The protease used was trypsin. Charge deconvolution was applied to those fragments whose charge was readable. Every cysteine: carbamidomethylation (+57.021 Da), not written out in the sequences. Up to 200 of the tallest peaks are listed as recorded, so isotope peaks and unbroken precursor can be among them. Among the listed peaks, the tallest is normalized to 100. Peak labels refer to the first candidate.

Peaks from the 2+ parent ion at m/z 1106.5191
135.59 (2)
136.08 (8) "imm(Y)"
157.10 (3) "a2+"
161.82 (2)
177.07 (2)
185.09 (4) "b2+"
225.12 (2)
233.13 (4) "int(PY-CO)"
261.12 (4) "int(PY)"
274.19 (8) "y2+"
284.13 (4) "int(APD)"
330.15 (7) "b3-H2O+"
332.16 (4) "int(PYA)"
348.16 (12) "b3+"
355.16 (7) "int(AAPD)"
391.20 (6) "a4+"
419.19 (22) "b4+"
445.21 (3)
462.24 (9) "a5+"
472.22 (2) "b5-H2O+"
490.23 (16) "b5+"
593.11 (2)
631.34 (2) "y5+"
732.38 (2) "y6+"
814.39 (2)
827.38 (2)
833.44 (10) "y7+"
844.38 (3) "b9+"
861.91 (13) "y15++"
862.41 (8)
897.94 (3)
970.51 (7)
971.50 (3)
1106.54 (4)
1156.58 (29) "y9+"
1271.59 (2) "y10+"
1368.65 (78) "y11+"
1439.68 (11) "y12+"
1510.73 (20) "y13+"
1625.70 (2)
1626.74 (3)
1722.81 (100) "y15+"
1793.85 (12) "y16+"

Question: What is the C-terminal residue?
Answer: Arginine (R).

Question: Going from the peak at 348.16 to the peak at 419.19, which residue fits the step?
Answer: Subtraction gives 71.03, which matches the residue mass of alanine (A) (71.04).

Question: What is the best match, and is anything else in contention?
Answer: {"SPYAAPDAAPDWHTTEVEVR": "99%"}

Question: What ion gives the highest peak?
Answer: The m/z 1722.81 peak is y15+, meaning the last 15 residues (PDAAPDWHTTEVEVR), charge 1+.

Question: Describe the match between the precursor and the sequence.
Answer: The m/z calculates to 1106.5189, so the error is +0.2 ppm.

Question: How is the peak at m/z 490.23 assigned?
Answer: The ion observed at m/z 490.23 is b5+. It represents the first 5 residues (SPYAA), charge 1+.

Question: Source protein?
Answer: Transcription elongation factor SPT5 (LOC113493058, A0A7E5VEG3, Trichoplusia ni), residues 951 to 970.